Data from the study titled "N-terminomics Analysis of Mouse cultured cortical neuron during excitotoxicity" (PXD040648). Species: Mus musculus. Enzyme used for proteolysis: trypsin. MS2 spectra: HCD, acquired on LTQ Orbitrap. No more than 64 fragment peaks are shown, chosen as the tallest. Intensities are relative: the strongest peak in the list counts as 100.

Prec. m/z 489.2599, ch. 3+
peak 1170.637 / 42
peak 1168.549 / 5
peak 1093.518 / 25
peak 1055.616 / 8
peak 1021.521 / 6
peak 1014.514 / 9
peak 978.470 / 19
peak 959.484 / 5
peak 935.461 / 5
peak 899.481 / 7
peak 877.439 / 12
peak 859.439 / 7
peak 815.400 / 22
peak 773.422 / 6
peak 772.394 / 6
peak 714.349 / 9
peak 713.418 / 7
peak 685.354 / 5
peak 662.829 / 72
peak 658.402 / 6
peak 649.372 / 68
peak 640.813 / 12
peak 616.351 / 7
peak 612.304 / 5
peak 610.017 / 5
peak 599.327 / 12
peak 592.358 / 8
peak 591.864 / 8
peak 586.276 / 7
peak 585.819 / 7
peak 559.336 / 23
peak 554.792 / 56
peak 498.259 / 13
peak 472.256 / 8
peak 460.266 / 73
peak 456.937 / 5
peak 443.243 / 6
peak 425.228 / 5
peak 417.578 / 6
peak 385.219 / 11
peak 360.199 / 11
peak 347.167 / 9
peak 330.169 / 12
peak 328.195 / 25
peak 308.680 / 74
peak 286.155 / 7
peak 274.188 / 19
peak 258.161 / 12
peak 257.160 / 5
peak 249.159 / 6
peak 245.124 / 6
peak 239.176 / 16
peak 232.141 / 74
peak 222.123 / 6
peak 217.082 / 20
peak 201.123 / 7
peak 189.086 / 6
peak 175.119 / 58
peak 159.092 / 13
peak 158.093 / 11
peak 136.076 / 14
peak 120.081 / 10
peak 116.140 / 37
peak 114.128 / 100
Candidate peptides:
1. [Dimethyl]-ITDLYTDLRDGR - 90%
Mods: dimethylation on the N-terminus | Molecular formula: C63H104N18O22 | Monoisotopic mass: 1464.7573 Da | Error: +0.4 ppm | Cleavages seen: 7 of 11 | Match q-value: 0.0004 | Protein: Spectrin beta chain, non-erythrocytic 1 (Sptbn1, Q62261) | Location: 75-86 | Measured neutral mass: 1464.758 Da
Assignments:
114.128	a1
136.076	immonium Y
158.093	y1-NH3
175.119	y1
189.086	TD-CO internal
217.082	TD internal
232.141	y2
308.680	y5 2+
330.169	TDL internal
347.167	y3
385.219	DLR internal
554.792	y9 2+
599.327	y5-NH3
612.304	y10 2+
616.351	y5
662.829	y11 2+
714.349	y6-NH3
815.400	y7-NH3
978.470	y8-NH3